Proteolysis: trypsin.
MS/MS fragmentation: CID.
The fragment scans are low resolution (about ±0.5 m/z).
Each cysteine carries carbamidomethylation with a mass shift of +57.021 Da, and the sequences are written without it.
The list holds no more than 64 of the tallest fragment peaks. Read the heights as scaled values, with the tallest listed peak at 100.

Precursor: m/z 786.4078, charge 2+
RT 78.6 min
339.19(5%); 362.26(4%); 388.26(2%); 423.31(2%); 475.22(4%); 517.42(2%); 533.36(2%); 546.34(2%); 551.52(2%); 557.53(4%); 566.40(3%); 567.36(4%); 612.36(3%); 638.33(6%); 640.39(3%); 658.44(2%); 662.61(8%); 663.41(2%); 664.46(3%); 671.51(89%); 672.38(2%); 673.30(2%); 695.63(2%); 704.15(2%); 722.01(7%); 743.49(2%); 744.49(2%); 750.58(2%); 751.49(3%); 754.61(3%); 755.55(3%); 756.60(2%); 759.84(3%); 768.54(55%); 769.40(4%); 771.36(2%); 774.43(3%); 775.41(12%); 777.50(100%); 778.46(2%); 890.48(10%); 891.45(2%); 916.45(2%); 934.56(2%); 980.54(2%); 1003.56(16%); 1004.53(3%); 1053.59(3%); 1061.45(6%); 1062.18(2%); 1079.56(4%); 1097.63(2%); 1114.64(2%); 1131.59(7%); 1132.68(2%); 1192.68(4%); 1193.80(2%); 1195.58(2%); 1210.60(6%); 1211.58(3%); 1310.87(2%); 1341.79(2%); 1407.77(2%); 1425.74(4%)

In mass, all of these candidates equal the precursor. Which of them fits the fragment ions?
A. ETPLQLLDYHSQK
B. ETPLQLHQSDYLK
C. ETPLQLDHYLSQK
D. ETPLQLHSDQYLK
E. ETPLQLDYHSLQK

Select C (ETPLQLDHYLSQK). Tally of matched b and y ions: 12 for A, 10 for B, 16 for C, 10 for D and 13 for E.

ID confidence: high, 99%
Interpreted peaks: 362.26 (y3); 475.22 (y4); 638.33 (y5); 775.41 (y6); 890.48 (y7); 1003.56 (y8); 1131.59 (y9); 566.40 (y9^2+); 1341.79 (y11); 671.51 (y11^2+); 722.01 (y12^2+); 934.56 (b8); 1097.63 (b9); 1210.60 (b10); 1114.64 (y9-17); 662.61 (y11-18^2+); 664.46 (b6-18); 916.45 (b8-18); 1079.56 (b9-18); 1192.68 (b10-18); 1407.77 (b12-18); 777.50 (precursor-18^2+); 891.45 (y7 isotope); 1004.53 (y8 isotope); 1132.68 (y9 isotope); 1193.80 (b10-18 isotope); 1211.58 (b10 isotope)